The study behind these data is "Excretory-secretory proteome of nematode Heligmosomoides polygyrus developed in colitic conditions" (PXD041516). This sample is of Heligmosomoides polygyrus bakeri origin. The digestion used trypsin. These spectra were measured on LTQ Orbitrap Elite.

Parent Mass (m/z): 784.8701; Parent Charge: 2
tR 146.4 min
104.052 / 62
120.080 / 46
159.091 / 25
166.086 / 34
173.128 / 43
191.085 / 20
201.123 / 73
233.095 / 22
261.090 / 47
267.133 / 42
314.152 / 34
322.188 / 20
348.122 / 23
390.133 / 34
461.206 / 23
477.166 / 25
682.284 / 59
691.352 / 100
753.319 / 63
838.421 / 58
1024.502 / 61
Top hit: LSMEEIIAHYDTF (99%)
Modifications: none; Monoisotopic mass: 1567.7228 Da; Precursor error: +1.8 ppm; Explained intensity: 78%; Protein match: Reticulocalbin-3 (HPBE_LOCUS7240, A0A183FJM4); Protein positions: 239-251; Species: Heligmosomoides polygyrus; Neutral mass: 1567.726 Da
Peak annotations: [(104.052, "immonium M"), (120.080, "immonium F"), (166.086, "y1"), (173.128, "a2"), (201.123, "b2"), (233.095, "ME-CO internal"), (261.090, "ME internal"), (267.133, "y2"), (314.152, "b3-H2O"), (322.188, "IAH internal"), (348.122, "SME internal"), (390.133, "MEE internal"), (461.206, "b4"), (477.166, "SMEE internal"), (682.284, "y5"), (753.319, "y6"), (1024.502, "b9")]